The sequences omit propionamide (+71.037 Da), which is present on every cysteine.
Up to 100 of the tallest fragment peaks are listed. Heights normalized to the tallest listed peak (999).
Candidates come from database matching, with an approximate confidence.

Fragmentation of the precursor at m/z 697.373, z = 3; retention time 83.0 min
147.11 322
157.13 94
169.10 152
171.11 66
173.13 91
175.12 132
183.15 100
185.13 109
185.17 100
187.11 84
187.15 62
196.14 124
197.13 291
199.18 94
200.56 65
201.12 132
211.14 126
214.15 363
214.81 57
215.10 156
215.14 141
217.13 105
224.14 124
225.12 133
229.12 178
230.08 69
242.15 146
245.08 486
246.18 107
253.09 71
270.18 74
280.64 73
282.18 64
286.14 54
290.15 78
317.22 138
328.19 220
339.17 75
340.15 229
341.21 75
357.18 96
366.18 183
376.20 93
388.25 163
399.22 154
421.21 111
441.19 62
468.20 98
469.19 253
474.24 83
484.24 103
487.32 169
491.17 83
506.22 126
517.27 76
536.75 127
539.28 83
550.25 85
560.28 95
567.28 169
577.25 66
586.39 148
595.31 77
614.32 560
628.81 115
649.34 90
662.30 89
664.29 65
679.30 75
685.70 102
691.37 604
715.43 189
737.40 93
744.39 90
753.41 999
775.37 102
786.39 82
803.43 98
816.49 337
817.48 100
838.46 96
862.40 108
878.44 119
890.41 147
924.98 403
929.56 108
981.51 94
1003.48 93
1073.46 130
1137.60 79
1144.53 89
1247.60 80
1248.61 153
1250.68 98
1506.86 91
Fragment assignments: {"y1 +K": 147.11, "y2 +V": 246.18, "y3 +A": 317.22, "y4 +A": 388.25, "y5 +V": 487.32, "y6 +V": 586.39, "y7 +E": 715.43, "y8 +T": 816.49, "y9 +L": 929.56, "y11 +D(+21.98)A": 1137.60, "y12 +I": 1250.68, "y15^2+ +PAS": 753.41, "y18^2+ +DEV": 924.98, "y19^2+ +L": 981.51, "b2 +QL": 242.15, "b3 +D": 357.18, "y15-H2O^2+": 744.39, "b2-H2O": 224.14, "b2-NH3": 225.12, "b3-H2O": 339.17, "b3-NH3": 340.15, "b4-H2O": 468.20, "b4-NH3": 469.19, "b5-H2O": 567.28, "b10-NH3": 1073.46, "b11-NH3": 1144.53, "a2": 214.15, "precursor-H2O^3+": 691.37, "int(AL-CO)": 157.13, "int(PA)": 169.10, "int(VA)": 171.11, "int(SI-CO)": 173.13, "int(AL)": 185.13, "int(LT-CO)": 187.15, "int(VP)": 197.13, "int(SI)": 201.12, "int(LT)": 215.14, "int(LD)": 229.12, "int(DE)": 245.08, "int(VVA)": 270.18, "int(EVV)": 328.19, "int(EVVA)": 399.22, "int(PASID(+21.98))": 506.22, "int(PASID(+21.98)A)": 577.25}
Candidate: QLDEVPASIDALTEVVAAVK + a sodium ion in place of a proton (+21.982 Da) (site open)
Reliability: 0.90
Taxon: Bos taurus
Measured neutral mass: 2089.097 Da

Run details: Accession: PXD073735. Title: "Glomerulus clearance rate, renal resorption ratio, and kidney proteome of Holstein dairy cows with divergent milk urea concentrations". The sample comes from Bos taurus. Sample details: strain: German Holstein; material: kidney cortex and medulla; medium: total mixed ration, 15% crude protein. Digest: trypsin. Spectra were acquired on Q Exactive HF.